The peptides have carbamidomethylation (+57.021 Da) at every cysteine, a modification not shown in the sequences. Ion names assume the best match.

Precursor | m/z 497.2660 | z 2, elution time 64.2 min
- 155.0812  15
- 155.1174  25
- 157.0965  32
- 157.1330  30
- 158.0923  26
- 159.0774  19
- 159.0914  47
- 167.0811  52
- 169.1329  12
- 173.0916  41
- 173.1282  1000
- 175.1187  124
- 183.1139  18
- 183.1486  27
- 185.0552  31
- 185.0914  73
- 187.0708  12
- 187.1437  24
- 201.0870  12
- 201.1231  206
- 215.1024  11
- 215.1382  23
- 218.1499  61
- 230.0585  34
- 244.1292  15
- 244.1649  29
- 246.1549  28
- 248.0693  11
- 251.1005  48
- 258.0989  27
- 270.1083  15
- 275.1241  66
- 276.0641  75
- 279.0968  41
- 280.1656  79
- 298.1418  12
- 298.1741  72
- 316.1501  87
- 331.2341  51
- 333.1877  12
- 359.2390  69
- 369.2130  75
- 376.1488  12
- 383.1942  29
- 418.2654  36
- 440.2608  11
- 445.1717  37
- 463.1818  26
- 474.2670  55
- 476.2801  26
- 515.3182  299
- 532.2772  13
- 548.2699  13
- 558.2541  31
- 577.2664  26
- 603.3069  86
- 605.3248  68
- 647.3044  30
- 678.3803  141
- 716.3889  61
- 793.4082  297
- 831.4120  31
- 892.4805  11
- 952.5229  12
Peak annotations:
218.1499 y2+ +AK
331.2341 y3+ +L
418.2654 y4+ +S
515.3182 y5+ +P
678.3803 y6+ +Y
793.4082 y7+ +D
892.4805 y8+ +V
201.1231 b2+ +TV
316.1501 b3+ +D
183.1139 b2-H2O+
298.1418 b3-H2O+
558.2541 b5-H2O+
173.1282 a2+
157.0965 internal PS-CO
167.0811 internal PS-H2O
185.0914 internal PS
215.1024 internal VD
251.1005 internal DY-CO
279.0968 internal DY
280.1656 internal PSL-H2O
298.1741 internal PSL
369.2130 internal PSLA
376.1488 internal DYP
463.1818 internal DYPS
Sequence: TVDYPSLAK
How sure: very strong, 99%
Could also be: none close
Elemental formula: C45H72N10O15
Cleavages seen: 7 of 8
Taxon: Ruegeria pomeroyi
Order not shown by the fragments: A8-K9

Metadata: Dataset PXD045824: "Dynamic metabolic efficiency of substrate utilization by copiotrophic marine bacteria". The study covers Alteromonas macleodii and Ruegeria pomeroyi DSS-3. Conditions of this sample: strain: DSS-3; material: cells; medium: acetate. Protease: trypsin. The instrument in this experiment was Orbitrap Fusion.